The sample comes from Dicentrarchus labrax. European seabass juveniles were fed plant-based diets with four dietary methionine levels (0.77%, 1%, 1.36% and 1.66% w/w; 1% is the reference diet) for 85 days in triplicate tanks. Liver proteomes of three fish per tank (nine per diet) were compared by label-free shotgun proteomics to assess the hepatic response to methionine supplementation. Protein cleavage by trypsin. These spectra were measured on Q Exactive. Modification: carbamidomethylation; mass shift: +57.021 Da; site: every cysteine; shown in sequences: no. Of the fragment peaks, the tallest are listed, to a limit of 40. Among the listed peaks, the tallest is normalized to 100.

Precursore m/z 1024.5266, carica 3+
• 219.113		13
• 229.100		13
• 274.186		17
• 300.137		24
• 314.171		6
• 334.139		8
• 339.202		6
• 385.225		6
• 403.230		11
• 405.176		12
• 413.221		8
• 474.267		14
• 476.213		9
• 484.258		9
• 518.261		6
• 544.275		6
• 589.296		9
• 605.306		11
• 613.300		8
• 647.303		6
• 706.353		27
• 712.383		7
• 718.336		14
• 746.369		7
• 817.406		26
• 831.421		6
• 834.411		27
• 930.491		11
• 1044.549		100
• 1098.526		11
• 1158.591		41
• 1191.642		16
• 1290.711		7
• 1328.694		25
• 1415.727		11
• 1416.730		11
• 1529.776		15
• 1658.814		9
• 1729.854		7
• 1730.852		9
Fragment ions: 274.186 (y2); 403.230 (y3); 474.267 (y4); 605.306 (y5); 706.353 (y6); 834.411 (y7); 1044.549 (y9); 1328.694 (y12); 1415.727 (y13); 1529.776 (y14); 1658.814 (y15); 1729.854 (y16); 219.113 (b2); 405.176 (b4); 476.213 (b5); 589.296 (b6); 718.336 (b7); 817.406 (b8); 930.491 (b9); 1158.591 (b11); 229.100 (internal-PM); 300.137 (internal-PMA); 314.171 (internal-ALE); 334.139 (internal-FAD); 339.202 (internal-PIQ); 413.221 (internal-IPMA); 484.258 (internal-PMALA); 613.300 (internal-PMALAE); 1416.730 (y13 isotope); 1730.852 (y16 isotope)
Candidate: AFADALEVIPMALAENSGLNPIQTMAEVR (almost certain)
Mods: none; Theoretical neutral mass: 3070.5467 Da; Precursor mass error: +3.7 ppm; Bonds covered: 20 of 28; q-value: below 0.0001; Order taken from the database: A1-F2, A3-D4, P10-M11, A12-L13, G18-N20, P21-I22, V28-R29